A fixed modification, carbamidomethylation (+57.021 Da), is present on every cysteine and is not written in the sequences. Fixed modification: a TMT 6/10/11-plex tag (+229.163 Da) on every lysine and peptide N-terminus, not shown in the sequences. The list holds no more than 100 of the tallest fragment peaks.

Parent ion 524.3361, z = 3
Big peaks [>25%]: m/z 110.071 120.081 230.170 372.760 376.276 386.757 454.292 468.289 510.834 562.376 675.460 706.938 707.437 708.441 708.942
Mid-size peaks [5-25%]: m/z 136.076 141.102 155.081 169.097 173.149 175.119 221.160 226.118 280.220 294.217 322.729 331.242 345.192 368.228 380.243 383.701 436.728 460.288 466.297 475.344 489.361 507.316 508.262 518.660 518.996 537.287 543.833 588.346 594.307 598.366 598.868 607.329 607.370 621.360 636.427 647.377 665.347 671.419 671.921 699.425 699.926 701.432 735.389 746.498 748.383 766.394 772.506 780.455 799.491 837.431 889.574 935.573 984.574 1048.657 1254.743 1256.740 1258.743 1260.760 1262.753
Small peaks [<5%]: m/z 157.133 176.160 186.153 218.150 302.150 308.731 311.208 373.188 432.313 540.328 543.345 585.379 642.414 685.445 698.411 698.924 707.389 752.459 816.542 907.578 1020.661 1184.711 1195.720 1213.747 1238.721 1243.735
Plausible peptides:
* KGQYIFK (confidence 99%)
Chemical formula: C67[13C]12H126N13[15N]3O16; Monoisotopic mass: 1569.9851 Da; Precursor mass error: +0.8 ppm; Matched intensity: 27%; Backbone bonds with an ion: 6 of 6; Protein: Glutathione S-transferase kappa 1 (Gstk1, Q9DCM2); Protein positions: 62-68; Organism: Mus musculus
Fragment assignments: 120.08 F immonium, 136.08 Y immonium, 230.17 tag ion, 294.22 b1²⁺, 322.73 b2²⁺, 376.28 y1, 386.76 b3²⁺, 468.29 b4²⁺, 518.66 parent-NH3³⁺, 519.00 parent-NH3³⁺ iso1, 598.37 b6²⁺, 598.87 b6²⁺ iso1, 636.43 y3, 772.51 b3, 799.49 y4, 907.58 a4, 935.57 b4, 984.57 y6, 1020.66 a5, 1048.66 b5, 1195.72 b6

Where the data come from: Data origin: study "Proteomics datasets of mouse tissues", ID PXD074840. Taxon: Mus musculus. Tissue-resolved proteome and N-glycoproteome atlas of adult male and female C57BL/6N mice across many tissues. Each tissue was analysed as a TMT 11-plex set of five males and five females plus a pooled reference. Conditions of this sample: strain: C57BL/6N; sex: male and female mixed in TMT set. Cleavage enzyme: trypsin. Mass spectrometer: Orbitrap Exploris 240. Fragmentation method: HCD.